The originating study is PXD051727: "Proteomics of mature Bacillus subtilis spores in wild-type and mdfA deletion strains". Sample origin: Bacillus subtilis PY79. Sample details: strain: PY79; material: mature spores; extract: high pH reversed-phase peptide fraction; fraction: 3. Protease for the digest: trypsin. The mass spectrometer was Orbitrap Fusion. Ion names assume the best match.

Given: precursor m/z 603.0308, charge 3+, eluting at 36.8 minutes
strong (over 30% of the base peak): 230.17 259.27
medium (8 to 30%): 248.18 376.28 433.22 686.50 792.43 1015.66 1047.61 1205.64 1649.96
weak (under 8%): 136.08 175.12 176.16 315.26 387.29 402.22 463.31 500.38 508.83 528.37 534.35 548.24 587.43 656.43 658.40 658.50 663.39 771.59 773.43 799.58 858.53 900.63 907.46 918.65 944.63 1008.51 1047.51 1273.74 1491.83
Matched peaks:
376.28: y(1)
463.31: y(2)
534.35: y(3)
663.39: y(4)
792.43: y(5)
907.46: y(6)
1008.51: y(7)
587.43: b(1)
686.50: b(2)
799.58: b(3)
900.63: b(4)
1015.66: b(5)
1273.74: b(7)
658.50: a(2)
771.59: a(3)
230.17: intact tag
Possible sequences:
#1 (+229.16)-K(+229.16)VLTN(+0.98)EEASK(+229.16), probability 0.99
Calculated monoisotopic mass: 1806.0707 Da
Protein match: ATP-dependent protease ATPase subunit ClpY (clpY, P39778)
Protein's organism: Bacillus subtilis
Precursor neutral mass: 1806.071 Da
Order not fixed by the main ion series: none